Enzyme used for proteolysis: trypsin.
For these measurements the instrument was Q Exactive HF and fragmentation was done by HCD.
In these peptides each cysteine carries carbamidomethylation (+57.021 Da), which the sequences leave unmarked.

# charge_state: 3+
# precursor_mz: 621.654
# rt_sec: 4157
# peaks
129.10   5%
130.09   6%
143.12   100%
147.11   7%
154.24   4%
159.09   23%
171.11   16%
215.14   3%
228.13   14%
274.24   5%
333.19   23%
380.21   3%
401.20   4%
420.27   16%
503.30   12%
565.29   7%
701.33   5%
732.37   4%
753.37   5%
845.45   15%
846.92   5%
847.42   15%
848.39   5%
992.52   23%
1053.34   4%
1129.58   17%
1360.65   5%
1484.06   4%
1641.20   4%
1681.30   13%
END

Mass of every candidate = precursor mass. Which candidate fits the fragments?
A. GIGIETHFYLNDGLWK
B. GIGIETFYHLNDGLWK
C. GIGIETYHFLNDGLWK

Candidate C: GIGIETYHFLNDGLWK. A count of matched b and y ions gives 9 for A, 9 for B and 12 for C.

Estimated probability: 99%
Labelled peaks: 129.10 y1-H2O | 130.09 y1-NH3 | 143.12 a2 | 147.11 y1 | 159.09 immonium W | 171.11 b2 | 228.13 b3 | 333.19 y2 | 401.20 internal-GIET | 503.30 y4 | 565.29 y9++ | 732.37 y6 | 845.45 y7 | 846.92 y14++ | 992.52 y8 | 1129.58 y9 | 1360.65 b12